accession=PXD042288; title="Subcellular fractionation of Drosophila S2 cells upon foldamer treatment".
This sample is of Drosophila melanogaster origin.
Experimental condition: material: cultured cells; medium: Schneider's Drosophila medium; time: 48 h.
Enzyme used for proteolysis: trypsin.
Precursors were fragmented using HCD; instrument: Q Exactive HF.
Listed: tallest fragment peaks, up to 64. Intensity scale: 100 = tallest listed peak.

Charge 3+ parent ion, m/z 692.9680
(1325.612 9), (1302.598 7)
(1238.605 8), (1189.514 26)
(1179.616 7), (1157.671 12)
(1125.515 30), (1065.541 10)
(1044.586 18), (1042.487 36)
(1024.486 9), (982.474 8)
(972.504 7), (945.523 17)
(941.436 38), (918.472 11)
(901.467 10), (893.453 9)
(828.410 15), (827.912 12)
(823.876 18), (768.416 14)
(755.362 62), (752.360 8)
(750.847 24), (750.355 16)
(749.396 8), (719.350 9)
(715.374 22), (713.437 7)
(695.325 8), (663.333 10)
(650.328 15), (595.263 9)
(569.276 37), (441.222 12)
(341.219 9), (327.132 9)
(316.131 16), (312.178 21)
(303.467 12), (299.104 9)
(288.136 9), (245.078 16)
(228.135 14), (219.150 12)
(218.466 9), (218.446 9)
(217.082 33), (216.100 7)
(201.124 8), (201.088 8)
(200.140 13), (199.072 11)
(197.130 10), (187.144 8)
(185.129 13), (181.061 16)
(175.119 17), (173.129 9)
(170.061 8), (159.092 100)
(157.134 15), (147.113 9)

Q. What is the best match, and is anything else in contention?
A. DEWEQSIM(+15.99)TWWQEHR
Estimated confidence: 99%
Not ruled out: -

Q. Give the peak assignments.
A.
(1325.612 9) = unknown, (1302.598 7) = y9
(1238.605 8) = y9-CH4SO, (1189.514 26) = y8
(1179.616 7) = unknown, (1157.671 12) = unknown
(1125.515 30) = unknown, (1065.541 10) = unknown
(1044.586 18) = unknown, (1042.487 36) = y7
(1024.486 9) = y7-H2O, (982.474 8) = unknown
(972.504 7) = unknown, (945.523 17) = unknown
(941.436 38) = y6, (918.472 11) = unknown
(901.467 10) = unknown, (893.453 9) = unknown
(828.410 15) = unknown, (827.912 12) = unknown
(823.876 18) = y12 2+, (768.416 14) = unknown
(755.362 62) = y5, (752.360 8) = unknown
(750.847 24) = y11-NH3 2+, (750.355 16) = y11-H2O 2+
(749.396 8) = unknown, (719.350 9) = unknown
(715.374 22) = unknown, (713.437 7) = unknown
(695.325 8) = y10 2+, (663.333 10) = unknown
(650.328 15) = unknown, (595.263 9) = y8 2+
(569.276 37) = y4, (441.222 12) = y3
(341.219 9) = unknown, (327.132 9) = unknown
(316.131 16) = EW internal, (312.178 21) = y2
(303.467 12) = unknown, (299.104 9) = unknown
(288.136 9) = TW internal, (245.078 16) = b2
(228.135 14) = unknown, (219.150 12) = unknown
(218.466 9) = unknown, (218.446 9) = unknown
(217.082 33) = a2, (216.100 7) = QS internal
(201.124 8) = SI internal, (201.088 8) = unknown
(200.140 13) = unknown, (199.072 11) = unknown
(197.130 10) = unknown, (187.144 8) = unknown
(185.129 13) = unknown, (181.061 16) = unknown
(175.119 17) = y1, (173.129 9) = SI-CO internal
(170.061 8) = unknown, (159.092 100) = Imm-W
(157.134 15) = unknown, (147.113 9) = unknown

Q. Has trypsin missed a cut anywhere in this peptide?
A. Count: 0.

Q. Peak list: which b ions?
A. b2.

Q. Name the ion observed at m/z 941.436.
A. The peak at m/z 941.436 is the ion y6, which here means the last 6 residues (WWQEHR), charge 1+.